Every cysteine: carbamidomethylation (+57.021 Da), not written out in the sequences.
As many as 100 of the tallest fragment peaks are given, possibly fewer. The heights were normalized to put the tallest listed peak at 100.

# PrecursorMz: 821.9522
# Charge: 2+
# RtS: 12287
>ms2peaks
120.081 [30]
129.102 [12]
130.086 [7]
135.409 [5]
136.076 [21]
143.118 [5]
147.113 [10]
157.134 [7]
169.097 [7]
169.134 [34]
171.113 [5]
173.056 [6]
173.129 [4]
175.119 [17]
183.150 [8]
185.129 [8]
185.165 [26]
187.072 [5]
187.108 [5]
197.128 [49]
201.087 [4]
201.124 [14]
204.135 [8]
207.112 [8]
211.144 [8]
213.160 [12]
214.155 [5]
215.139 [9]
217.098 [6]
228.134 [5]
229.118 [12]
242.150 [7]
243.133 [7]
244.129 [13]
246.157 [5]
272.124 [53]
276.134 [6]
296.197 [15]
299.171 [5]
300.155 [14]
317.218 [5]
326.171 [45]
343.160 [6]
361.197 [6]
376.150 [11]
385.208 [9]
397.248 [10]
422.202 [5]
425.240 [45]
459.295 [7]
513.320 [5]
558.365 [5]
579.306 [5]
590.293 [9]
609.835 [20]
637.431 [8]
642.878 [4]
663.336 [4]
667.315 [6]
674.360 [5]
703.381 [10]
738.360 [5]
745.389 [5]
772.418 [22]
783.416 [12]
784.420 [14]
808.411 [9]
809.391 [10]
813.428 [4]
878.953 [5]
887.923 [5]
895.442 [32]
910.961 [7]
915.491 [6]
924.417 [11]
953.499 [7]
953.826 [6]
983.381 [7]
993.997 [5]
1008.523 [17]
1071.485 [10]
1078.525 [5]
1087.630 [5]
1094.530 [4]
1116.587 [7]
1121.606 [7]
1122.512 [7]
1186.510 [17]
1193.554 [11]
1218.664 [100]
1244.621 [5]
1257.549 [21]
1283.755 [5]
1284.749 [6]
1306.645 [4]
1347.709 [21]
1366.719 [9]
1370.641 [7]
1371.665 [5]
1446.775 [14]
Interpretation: VPVEPLLSTQWFAR
Estimated confidence: 99%
Formula: C78H119N19O20; Calculated monoisotopic mass: 1641.8879 Da; Precursor mass error: +1.2 ppm; Share of listed intensity explained: 43%; Bond coverage: 11 of 13; Measured neutral mass: 1641.890 Da
Annotated peaks: 120.081 = Imm-F; 169.134 = a(2); 175.119 = y(1); 197.128 = b(2); 246.157 = y(2); 296.197 = b(3); 326.171 = int PVE; 397.248 = a(4); 425.240 = b(4); 579.306 = y(4); 609.835 = y(10)++; 674.360 = y(11)++; 772.418 = y(13)++; 808.411 = y(6); 895.442 = y(7); 1008.523 = y(8); 1121.606 = y(9); 1218.664 = y(10); 1347.709 = y(11); 1446.775 = y(12)

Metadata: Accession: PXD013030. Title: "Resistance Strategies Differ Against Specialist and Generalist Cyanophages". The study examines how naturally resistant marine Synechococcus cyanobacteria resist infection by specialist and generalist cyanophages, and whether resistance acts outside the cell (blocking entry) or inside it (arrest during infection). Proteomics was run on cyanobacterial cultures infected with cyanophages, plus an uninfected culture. Recorded for this sample: organism: Synechococcus; treatment: cyanophage infection. Protease: trypsin. Recorded with HCD fragmentation (instrument: Q Exactive).